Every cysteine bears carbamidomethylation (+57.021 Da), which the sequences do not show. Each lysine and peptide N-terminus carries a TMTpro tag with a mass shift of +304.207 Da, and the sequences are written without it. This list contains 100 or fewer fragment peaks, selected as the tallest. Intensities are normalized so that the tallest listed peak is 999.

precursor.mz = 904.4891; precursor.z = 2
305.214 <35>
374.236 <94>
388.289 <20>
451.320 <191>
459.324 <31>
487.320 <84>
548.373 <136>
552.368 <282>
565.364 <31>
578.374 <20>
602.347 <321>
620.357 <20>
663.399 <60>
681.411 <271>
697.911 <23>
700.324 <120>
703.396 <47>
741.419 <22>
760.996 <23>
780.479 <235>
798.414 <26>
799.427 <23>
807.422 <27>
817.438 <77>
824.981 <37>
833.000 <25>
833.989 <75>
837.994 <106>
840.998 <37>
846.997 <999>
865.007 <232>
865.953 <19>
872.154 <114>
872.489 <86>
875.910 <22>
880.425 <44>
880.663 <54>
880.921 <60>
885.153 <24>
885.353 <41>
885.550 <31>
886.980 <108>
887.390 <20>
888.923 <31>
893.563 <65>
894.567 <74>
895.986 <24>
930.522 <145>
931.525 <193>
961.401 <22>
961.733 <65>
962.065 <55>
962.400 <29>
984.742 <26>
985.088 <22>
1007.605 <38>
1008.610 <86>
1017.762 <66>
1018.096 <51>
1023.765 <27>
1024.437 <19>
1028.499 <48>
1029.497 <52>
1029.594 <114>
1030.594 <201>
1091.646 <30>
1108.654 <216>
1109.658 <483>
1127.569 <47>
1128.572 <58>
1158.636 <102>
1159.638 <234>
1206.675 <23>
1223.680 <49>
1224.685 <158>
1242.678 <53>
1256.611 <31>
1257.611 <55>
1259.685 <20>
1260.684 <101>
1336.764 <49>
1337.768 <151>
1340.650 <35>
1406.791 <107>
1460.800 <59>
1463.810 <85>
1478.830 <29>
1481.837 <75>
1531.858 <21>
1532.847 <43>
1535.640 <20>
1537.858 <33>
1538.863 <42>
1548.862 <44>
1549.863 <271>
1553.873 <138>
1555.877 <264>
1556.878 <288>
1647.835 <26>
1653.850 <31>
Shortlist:
  S(ph)IDTNIVETK: 99%
Monoisotopic mass: 1806.9625 Da
Error: +0.6 ppm
Backbone bonds with an ion: 9 of 9
Organism: Plasmodium falciparum
Neutral mass: 1806.964 Da
Residues the ladder does not order: none
Annotated peaks: 305.214 cleaved tag; 451.320 y1; 487.320 b2-H3PO4; 552.368 y2; 602.347 b3-H3PO4; 663.399 y3-H2O; 681.411 y3; 700.324 b3; 703.396 b4-H3PO4; 780.479 y4; 817.438 b5-H3PO4; 893.563 y5; 894.567 y5 isotope; 930.522 b6-H3PO4; 1007.605 y6; 1028.499 b6; 1029.497 b6 isotope; 1029.594 b7-H3PO4; 1108.654 y7; 1127.569 b7; 1128.572 b7 isotope; 1158.636 b8-H3PO4; 1223.680 y8; 1256.611 b8; 1259.685 b9-H3PO4; 1336.764 y9

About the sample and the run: The sample was sourced from Plasmodium falciparum 3D7. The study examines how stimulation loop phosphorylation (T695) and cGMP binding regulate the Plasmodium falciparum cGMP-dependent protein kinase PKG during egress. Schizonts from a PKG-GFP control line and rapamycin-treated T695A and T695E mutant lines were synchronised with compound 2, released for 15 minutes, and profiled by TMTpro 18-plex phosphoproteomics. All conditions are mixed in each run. The sample: strain: 3D7; material: schizonts; treatment: compound 2 for 2 h then washout for 15 min; extract: phosphopeptides (SMOAC TiO2 and Fe-NTA), high pH reversed-phase fraction; tmt mix: PKG-GFP control, pkg T695A and pkg T695E lines (rapamycin treated), 3 biological x 2 technical replicates; fraction: 4. The protein sample was treated with trypsin for digestion. The instrument in this experiment was Orbitrap Eclipse; ions were fragmented by CID.